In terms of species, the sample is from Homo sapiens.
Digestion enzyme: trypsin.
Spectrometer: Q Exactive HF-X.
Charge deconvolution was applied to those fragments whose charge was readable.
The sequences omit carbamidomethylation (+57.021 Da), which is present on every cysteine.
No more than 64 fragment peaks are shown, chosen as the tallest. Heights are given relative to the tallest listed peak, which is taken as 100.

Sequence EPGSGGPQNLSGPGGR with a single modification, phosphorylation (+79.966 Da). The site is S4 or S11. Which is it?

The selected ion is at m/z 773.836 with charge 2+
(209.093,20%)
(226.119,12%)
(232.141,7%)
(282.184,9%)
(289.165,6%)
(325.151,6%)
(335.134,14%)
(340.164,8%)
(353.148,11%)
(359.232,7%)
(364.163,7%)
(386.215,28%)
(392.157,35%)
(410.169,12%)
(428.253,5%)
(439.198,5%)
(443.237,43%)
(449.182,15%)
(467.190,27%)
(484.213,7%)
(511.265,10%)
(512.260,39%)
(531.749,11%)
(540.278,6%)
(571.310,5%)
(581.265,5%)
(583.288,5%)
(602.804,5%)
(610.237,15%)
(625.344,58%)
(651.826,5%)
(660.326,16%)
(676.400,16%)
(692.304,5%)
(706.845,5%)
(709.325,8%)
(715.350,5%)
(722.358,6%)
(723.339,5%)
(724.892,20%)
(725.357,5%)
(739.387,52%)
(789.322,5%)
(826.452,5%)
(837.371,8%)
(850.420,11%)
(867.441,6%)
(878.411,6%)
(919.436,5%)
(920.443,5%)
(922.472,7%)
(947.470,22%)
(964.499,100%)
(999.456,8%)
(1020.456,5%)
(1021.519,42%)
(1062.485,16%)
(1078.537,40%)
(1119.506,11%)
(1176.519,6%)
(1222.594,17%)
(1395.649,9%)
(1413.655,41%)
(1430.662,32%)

Modified at S11: EPGSGGPQNLS[Phospho]GPGGR. S11 accounts for y10++ at 531.749, y6 at 610.237 and y10 at 1062.485, which S4 cannot do.

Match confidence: 0.99
Marked peaks: y2 232.14, y3 289.17, y4 386.22, y5 443.24, y6 610.24, y7 723.34, y8 837.37, y10 1062.49, y10++ 531.75, y11 1119.51, y12 1176.52, y15++ 709.33, y6-H3PO4 512.26, y7-H3PO4 625.34, y8-H3PO4 739.39, y9-H3PO4 867.44, y10-H3PO4 964.50, y11-H3PO4 1021.52, y11-H3PO4++ 511.27, y12-H3PO4 1078.54, y13-H3PO4++ 583.29, y14-H3PO4 1222.59, y15-H3PO4++ 660.33, b2-H2O 209.09, b4-H2O 353.15, b5-H2O 410.17, b6-H2O 467.19, b8-H2O 692.30, b10-H2O 919.44, int(PQ) 226.12, int(PQN) 340.16, b10-H2O isotope 920.44